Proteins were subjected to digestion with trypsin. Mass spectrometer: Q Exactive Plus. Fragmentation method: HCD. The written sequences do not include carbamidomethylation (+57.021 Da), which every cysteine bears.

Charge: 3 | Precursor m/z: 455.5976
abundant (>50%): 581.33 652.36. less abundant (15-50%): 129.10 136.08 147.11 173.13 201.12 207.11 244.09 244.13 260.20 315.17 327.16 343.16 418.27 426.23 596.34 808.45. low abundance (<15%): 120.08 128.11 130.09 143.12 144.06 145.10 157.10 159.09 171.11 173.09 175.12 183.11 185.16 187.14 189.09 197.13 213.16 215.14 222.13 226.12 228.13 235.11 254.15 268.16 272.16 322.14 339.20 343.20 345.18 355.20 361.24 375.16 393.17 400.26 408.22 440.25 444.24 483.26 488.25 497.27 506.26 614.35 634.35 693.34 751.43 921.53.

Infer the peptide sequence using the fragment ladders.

The precursor appears at m/z 455.5976 with charge 3+; its neutral mass is 1363.771 Da.

Starting from water plus a proton (19.018), the y series reads from the C-terminus:
y1 147.11: +128.09 = K
y2 260.20: +113.09 = L/I
y3 361.24: +101.04 = T
y4 418.27: +57.03 = G
y5 581.33: +163.06 = Y
y6 652.36: +71.03 = A
y7 751.43: +99.07 = V
y8 808.45: +57.02 = G
y9 921.53: +113.08 = L/I
Whole peptide (MH+) minus the last y ion: 443.25 = residues not identified by this step

b ladder, starting at 1.007 for a proton, read from the N-terminus:
b2 201.12: +200.11 = a gap consistent with L/I + S, or T + V
b3 272.16: +71.04 = A
b4 343.20: +71.04 = A
b5 444.24: +101.04 = T
b7 614.35: +170.11 = a gap consistent with A + V, or G + L/I

These steps get as far as (200.11 Da)AATLGVAYGTLK, leaving the gaps open. L stands for leucine or isoleucine, which have the same mass.

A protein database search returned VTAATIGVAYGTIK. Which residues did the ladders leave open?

- VT: calculated 200.116, observed 200.11
The whole peptide comes to 1363.771 Da, against 1363.771 measured.

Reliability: high, 99%
Peak labels: 147.11 (y1), 260.20 (y2), 361.24 (y3), 418.27 (y4), 581.33 (y5), 652.36 (y6), 751.43 (y7), 808.45 (y8), 921.53 (y9), 201.12 (b2), 272.16 (b3), 343.20 (b4), 444.24 (b5), 614.35 (b7), 129.10 (y1-H2O), 130.09 (y1-NH3), 400.26 (y4-H2O), 634.35 (y6-H2O), 183.11 (b2-H2O), 254.15 (b3-H2O), 426.23 (b5-H2O), 596.34 (b7-H2O), 173.13 (a2), 143.12 (IG-CO internal), 145.10 (TA-CO internal), 157.10 (GV internal), 171.11 (IG internal), 173.09 (TA internal), 187.14 (TI-CO internal), 197.13 (TI-H2O internal), 207.11 (AY-CO internal), 215.14 (TI internal), 226.12 (TAA-H2O internal), 228.13 (GVA internal), 235.11 (AY internal), 244.13 (TAA internal), 322.14 (YGT internal), 345.18 (TAAT internal), 393.17 (AYGT internal), 136.08 (imm Y)